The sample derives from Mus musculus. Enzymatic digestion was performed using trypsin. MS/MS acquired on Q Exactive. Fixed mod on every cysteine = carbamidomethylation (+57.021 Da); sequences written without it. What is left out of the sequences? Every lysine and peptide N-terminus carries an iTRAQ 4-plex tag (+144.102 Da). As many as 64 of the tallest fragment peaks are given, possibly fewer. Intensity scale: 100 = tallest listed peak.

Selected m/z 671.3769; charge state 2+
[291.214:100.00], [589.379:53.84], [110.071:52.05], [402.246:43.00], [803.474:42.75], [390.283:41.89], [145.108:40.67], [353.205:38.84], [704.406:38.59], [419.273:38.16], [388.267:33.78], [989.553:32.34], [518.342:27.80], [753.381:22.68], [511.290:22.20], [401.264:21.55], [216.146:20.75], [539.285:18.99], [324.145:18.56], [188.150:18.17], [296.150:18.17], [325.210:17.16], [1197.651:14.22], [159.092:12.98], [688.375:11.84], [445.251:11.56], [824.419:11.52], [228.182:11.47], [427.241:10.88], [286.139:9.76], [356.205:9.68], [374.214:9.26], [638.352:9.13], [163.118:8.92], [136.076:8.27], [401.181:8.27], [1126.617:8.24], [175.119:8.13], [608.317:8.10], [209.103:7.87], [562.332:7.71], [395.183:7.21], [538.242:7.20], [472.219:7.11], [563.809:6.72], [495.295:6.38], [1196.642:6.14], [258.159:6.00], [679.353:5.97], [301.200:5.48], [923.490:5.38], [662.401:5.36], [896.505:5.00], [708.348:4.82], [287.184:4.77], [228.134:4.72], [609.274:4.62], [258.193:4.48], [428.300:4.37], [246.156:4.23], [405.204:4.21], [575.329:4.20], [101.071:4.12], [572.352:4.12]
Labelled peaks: immonium Q (101.071), immonium H (110.071), whole tag (145.108), immonium W (159.092), a1 (188.150), b1 (216.146), int(VQ) (228.134), int(VDA) (286.139), y1 (291.214), int(HW-CO) (296.150), int(HW) (324.145), a2 (325.210), b2 (353.205), int(WVD) (401.181), y2-H2O (401.264), y2 (419.273), int(WVDA) (472.219), a3 (511.290), y3 (518.342), int(HWVD) (538.242), b3 (539.285), y8++ (563.809), y4-NH3 (572.352), y4 (589.379), b4 (638.352), y5 (704.406), b5 (753.381), y6 (803.474), b6 (824.419), b7 (923.490), y7 (989.553), y8 (1126.617)
Top candidate: AHWVDAVQK
P(correct): 0.99
Mods: only the fixed ones
Error: -3.9 ppm
Matched intensity: 69%
Bond coverage: 8 of 8
From protein: B box and SPRY domain-containing protein (Bspry, Q80YW5)
Residues: 196-204
Observed mass: 1340.739 Da
Stretches of unproven order: none